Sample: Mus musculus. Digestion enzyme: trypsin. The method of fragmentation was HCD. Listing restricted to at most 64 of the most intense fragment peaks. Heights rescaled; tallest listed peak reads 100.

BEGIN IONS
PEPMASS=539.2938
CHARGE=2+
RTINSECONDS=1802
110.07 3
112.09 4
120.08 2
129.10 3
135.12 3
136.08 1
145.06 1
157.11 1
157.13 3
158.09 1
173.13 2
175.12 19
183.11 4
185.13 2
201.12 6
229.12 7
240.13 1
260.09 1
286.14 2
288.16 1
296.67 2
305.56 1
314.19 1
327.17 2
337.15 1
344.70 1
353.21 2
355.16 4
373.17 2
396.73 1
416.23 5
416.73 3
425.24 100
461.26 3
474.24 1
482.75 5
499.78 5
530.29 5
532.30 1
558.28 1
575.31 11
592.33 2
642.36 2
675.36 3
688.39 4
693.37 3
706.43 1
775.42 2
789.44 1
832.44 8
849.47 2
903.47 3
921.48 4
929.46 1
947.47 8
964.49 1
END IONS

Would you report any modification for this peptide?
Modifications to report: none.

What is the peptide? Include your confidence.
LDGSINFRR (prob. 99%)

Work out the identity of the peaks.
112.09 is imm(R-NH3), 120.08 is imm(F), 145.06 is int. GS, 157.11 is y1-H2O, 158.09 is y1-NH3, 175.12 is y1, 201.12 is a2, 229.12 is b2, 260.09 is int. DGS, 286.14 is b3, 288.16 is y4-NH3^2+, 296.67 is y4^2+, 314.19 is y2-NH3, 344.70 is y5-NH3^2+, 353.21 is y5^2+, 355.16 is b4-H2O, 373.17 is b4, 396.73 is y6^2+, 416.23 is y7-H2O^2+, 416.73 is y7-NH3^2+, 425.24 is y7^2+, 461.26 is y3-NH3, 474.24 is y8-NH3^2+, 482.75 is y8^2+, 530.29 is p-H2O^2+, 575.31 is y4-NH3, 592.33 is y4, 688.39 is y5-NH3, 775.42 is y6-NH3, 832.44 is y7-NH3, 849.47 is y7, 903.47 is b8, 947.47 is y8-NH3, 964.49 is y8

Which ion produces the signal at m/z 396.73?
For m/z 396.73, the assignment is y6^2+: the last 6 residues (SINFRR), charge 2+.

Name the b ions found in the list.
b2, b3, b4 and b8.

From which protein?
Collagen alpha-3(VI) chain (Col6a3, E9PWQ3), residues 1641 to 1649.

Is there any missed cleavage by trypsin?
1 left uncut: after R8.